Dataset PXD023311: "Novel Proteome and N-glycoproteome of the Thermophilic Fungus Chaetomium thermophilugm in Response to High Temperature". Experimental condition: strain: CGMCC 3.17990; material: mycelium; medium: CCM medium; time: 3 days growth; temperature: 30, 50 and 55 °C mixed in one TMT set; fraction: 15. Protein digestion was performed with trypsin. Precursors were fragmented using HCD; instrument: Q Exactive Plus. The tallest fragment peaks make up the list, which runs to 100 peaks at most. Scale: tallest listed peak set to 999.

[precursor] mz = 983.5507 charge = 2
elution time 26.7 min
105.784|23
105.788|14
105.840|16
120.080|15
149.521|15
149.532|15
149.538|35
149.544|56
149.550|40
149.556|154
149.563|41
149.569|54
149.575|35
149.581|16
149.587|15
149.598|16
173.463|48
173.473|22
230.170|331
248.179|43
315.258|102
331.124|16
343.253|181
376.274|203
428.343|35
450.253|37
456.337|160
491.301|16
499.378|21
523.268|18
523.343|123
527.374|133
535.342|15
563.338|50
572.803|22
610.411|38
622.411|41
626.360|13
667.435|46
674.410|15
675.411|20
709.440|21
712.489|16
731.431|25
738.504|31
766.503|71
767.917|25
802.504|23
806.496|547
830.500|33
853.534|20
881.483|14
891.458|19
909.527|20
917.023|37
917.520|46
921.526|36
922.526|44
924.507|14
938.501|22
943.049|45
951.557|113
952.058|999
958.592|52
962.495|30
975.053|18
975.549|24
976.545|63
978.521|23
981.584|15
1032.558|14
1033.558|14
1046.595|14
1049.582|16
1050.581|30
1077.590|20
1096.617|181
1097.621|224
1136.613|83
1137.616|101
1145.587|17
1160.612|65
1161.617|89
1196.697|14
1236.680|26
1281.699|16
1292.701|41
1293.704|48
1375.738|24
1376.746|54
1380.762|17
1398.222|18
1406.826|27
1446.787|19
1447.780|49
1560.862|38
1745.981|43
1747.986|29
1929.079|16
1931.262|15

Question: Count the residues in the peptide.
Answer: 14 residues.

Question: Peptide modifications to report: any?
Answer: Yes. Present: a TMT 6/10/11-plex tag on the N-terminus, oxidation on M4 and a TMT 6/10/11-plex tag on K14.

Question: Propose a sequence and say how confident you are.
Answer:
  [+229.1629]-LLAM[+15.9949]GVSQDPSVFK[+229.1629]	fairly confident, 90%

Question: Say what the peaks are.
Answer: 120.080 (immonium F) | 230.170 (cleaved tag) | 315.258 (a1) | 331.124 (int(SQD)) | 343.253 (b1) | 376.274 (y1) | 428.343 (a2) | 456.337 (b2) | 499.378 (a3) | 523.343 (y2) | 527.374 (b3) | 610.411 (b4-CH4SO) | 622.411 (y3) | 667.435 (b5-CH4SO) | 674.410 (b4) | 709.440 (y4) | 731.431 (b5) | 766.503 (b6-CH4SO) | 802.504 (a6) | 806.496 (y5) | 830.500 (b6) | 853.534 (b7-CH4SO) | 921.526 (y6) | 951.557 (parent-CH4SO²⁺) | 1032.558 (y7-NH3) | 1033.558 (y7-NH3+i) | 1049.582 (y7) | 1096.617 (b9-CH4SO) | 1097.621 (b9-CH4SO+i) | 1136.613 (y8) | 1137.616 (y8+i) | 1160.612 (b9) | 1161.617 (b9+i) | 1292.701 (y10) | 1293.704 (y10+i) | 1375.738 (y11-CH4SO)